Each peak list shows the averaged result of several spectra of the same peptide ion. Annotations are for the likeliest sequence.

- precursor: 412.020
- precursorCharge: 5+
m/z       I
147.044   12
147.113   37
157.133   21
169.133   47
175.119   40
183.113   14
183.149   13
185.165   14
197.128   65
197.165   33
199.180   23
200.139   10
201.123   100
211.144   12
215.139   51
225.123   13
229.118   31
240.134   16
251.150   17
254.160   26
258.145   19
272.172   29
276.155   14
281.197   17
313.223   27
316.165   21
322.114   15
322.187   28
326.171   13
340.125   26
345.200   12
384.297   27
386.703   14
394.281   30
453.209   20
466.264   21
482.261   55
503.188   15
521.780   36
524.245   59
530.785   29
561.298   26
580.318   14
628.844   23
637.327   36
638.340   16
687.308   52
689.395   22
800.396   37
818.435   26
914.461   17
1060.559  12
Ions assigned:
147.113 y1
258.145 y2-H2O
276.155 y2
322.114 SDH-H2O internal
322.187 HIA internal
326.171 PVE internal
340.125 SDH internal
345.200 y5^2
453.209 SDHI internal
466.264 y7^2
503.188 b4
521.780 y8-H2O^2
530.785 y8^2
561.298 y4
580.318 y9^2
628.844 y10^2
637.327 b16^3
687.308 b6
689.395 y5
800.396 b7
818.435 y6
1060.559 y8
Potential peptides:
- YSDHIALPVEIEKREEK | confident, 99%
Intensity explained: 38%; Taxon: Escherichia coli

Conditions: Material from Escherichia coli was analysed. How were the ions fragmented? By HCD.